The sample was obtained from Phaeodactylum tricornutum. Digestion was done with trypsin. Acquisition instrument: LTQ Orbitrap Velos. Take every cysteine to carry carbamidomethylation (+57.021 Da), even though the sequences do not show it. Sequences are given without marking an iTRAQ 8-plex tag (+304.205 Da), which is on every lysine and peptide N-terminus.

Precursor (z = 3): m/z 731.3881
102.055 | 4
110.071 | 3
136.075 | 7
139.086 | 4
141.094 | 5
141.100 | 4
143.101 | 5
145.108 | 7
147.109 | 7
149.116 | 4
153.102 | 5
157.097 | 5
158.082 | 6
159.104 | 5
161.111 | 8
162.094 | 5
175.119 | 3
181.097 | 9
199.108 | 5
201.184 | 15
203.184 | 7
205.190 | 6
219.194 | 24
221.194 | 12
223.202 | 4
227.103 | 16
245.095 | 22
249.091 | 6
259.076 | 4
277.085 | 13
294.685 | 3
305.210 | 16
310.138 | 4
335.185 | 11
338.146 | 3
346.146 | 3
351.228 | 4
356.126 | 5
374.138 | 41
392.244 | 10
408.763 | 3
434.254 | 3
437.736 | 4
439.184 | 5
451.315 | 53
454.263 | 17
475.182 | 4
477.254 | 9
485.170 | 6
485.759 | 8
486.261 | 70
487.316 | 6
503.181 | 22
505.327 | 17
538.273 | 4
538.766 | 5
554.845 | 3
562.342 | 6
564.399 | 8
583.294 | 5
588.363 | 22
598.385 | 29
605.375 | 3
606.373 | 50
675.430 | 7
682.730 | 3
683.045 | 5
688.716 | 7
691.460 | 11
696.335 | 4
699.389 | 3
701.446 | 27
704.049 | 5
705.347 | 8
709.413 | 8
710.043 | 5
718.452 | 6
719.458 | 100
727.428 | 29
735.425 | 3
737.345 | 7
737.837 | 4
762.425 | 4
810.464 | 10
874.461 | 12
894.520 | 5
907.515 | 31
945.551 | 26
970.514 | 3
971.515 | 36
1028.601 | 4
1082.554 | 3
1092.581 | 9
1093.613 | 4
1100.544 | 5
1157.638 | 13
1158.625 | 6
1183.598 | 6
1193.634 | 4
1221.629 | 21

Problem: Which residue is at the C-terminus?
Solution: That is lysine (K).

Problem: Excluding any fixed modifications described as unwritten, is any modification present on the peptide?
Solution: Yes, this peptide carries oxidation on M7 and oxidation on M10.

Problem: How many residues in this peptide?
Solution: The peptide is 13 residues long.

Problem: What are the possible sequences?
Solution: SLTLPEM[Oxidation]EPM[Oxidation]EFK
Posterior probability: 99%

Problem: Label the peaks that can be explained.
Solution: 102.055 immonium E | 199.108 int(PE-CO) | 227.103 int(PE) | 245.095 int(PM[Oxidation]) | 249.091 int(EM[Oxidation]-CO) | 259.076 int(EM[Oxidation]-H2O) | 277.085 int(EM[Oxidation]) | 305.210 intact tag | 356.126 int(PEM[Oxidation]-H2O) | 374.138 int(PEM[Oxidation]) | 392.244 b1 | 437.736 y4²⁺ | 451.315 y1 | 454.263 y5-CH4SO²⁺ | 477.254 y5-H2O²⁺ | 486.261 y5²⁺ | 487.316 b2-H2O | 503.181 int(PEM[Oxidation]E) | 505.327 b2 | 588.363 b3-H2O | 598.385 y2 | 606.373 b3 | 691.460 a4 | 701.446 b4-H2O | 705.347 y9-CH4SO²⁺ | 709.413 y3-H2O | 719.458 b4 | 727.428 y3 | 737.345 y9²⁺ | 810.464 y4-CH4SO | 874.461 y4 | 907.515 y5-CH4SO | 945.551 b6 | 971.515 y5 | 1082.554 y6-H2O | 1092.581 b7 | 1100.544 y6 | 1157.638 b8-CH4SO | 1183.598 y7-CH4SO | 1193.634 a8 | 1221.629 b8

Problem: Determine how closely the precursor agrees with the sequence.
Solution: The calculated m/z comes out at 731.3861, for an error of +2.7 ppm.